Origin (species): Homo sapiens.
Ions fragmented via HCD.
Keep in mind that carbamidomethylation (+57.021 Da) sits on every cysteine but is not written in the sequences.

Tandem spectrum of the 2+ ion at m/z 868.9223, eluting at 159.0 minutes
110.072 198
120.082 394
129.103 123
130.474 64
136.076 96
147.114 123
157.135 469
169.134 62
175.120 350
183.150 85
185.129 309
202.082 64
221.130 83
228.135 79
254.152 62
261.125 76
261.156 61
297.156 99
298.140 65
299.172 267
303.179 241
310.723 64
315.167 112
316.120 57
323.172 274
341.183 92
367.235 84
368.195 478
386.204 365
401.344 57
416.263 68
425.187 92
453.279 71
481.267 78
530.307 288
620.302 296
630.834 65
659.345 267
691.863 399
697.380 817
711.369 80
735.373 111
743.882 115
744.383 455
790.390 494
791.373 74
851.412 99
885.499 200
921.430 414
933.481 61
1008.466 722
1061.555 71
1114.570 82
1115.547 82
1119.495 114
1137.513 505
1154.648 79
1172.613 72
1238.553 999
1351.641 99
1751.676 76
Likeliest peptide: ALNSLTESMMENLQR
Match confidence: near certain
Mods: none | Elemental formula: C70H121N21O26S2 | Monoisotopic mass: 1735.8233 Da | Mass error: +3.9 ppm | Explained intensity: 56% | Order not shown by the fragments: A1-L2
Fragment annotation: 157.135 = a2, 175.120 = y1, 185.129 = b2, 202.082 = int. NS, 228.135 = int. LN, 297.156 = int. LNS-H2O, 299.172 = b3, 303.179 = y2, 315.167 = int. LNS, 368.195 = b4-H2O, 386.204 = b4, 416.263 = y3, 530.307 = y4, 659.345 = y5, 711.369 = b7-H2O, 790.390 = y6, 921.430 = y7, 1008.466 = y8, 1119.495 = y9-H2O, 1137.513 = y9, 1238.553 = y10, 1351.641 = y11